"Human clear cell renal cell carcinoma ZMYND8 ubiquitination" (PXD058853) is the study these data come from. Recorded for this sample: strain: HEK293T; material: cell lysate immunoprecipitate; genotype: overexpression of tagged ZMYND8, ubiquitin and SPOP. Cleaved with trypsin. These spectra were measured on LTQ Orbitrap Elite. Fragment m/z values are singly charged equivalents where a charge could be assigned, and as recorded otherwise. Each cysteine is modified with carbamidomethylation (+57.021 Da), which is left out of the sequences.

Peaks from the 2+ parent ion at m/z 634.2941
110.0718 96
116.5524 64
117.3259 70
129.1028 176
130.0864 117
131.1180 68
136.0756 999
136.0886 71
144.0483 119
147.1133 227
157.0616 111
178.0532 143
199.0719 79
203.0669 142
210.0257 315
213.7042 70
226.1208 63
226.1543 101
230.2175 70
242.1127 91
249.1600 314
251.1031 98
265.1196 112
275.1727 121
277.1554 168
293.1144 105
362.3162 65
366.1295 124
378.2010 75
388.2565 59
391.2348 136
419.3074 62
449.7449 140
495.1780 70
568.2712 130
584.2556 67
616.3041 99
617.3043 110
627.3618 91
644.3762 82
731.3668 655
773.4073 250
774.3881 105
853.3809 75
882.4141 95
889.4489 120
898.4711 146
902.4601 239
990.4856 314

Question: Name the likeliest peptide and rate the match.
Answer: SDYEEQQLQK 0.99

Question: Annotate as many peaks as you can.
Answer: 129.1028 y(1)-H2O; 130.0864 y(1)-NH3; 136.0756 imm Y; 147.1133 y(1); 203.0669 b(2); 275.1727 y(2); 366.1295 b(3); 388.2565 y(3); 495.1780 b(4); 644.3762 y(5); 902.4601 y(7)